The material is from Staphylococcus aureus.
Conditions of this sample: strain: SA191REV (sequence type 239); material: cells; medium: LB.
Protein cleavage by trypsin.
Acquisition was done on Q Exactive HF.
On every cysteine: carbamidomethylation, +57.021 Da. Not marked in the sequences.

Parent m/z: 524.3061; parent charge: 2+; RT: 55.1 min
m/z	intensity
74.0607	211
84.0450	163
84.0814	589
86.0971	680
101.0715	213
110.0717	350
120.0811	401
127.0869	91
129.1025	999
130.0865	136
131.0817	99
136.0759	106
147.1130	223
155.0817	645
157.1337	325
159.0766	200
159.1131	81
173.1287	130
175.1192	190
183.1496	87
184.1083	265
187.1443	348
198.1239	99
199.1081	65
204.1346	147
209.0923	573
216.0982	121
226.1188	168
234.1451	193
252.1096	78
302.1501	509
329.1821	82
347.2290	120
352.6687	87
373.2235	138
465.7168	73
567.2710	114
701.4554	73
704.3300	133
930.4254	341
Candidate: TGTSGALIISK
Match probability: 0.85
Molecular formula: C45H82N12O16; Theoretical neutral mass: 1046.5972 Da; Share of listed intensity explained: 39%; Bonds covered: 5 of 10; Peptide ends: one end was not made by the enzyme
Interpreted peaks: y(1) (147.1130), y(2) (234.1451), y(3) (347.2290), y(7) (701.4554), b(2) (159.0766), y(1)-18 (129.1025), y(1)-17 (130.0865), a(1) (74.0607), a(2) (131.0817), internal SGA (216.0982), internal SGAL (329.1821), immonium K-17 (84.0814), immonium L/I (86.0971)